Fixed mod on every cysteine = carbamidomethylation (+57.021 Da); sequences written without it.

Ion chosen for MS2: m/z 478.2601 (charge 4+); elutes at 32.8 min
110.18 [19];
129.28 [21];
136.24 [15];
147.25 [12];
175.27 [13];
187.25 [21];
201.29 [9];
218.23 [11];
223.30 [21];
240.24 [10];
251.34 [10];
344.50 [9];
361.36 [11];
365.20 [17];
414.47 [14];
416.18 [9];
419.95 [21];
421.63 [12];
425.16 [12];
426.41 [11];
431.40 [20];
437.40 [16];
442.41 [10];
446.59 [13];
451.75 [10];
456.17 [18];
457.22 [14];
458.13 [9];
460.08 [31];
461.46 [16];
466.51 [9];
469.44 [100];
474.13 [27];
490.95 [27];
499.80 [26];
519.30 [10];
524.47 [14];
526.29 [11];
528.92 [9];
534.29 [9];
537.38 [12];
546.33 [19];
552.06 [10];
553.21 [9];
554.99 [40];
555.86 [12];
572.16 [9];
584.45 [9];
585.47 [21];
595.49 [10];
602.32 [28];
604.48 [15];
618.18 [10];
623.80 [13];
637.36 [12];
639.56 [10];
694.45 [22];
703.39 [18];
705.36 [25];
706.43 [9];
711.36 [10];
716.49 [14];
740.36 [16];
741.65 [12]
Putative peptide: EKGNLTHSLQVTQQQAK 99%
PTMs: none
Formula: C80H136N26O28
Mass error: +5.0 ppm
Share of listed intensity explained: 18%
Bond coverage: 7 of 16
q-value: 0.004
Source protein: Rootletin (Crocc, Q8CJ40)
Position in protein: 605-621
Observed mass: 1909.011 Da
Peak labels: 110.18 -> H immonium; 147.25 -> y1; 218.23 -> y2; 490.95 -> b9^2+; 554.99 -> b10^2+; 602.32 -> y5; 604.48 -> b11^2+; 703.39 -> y6; 741.65 -> y13^2+

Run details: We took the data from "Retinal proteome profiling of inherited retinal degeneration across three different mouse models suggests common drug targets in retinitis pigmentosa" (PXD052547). The sample was prepared from Mus musculus. Digestion enzyme: trypsin. MS instrument: Orbitrap Fusion Lumos | fragmentation: HCD. Fragment tolerance: 0.5 m/z.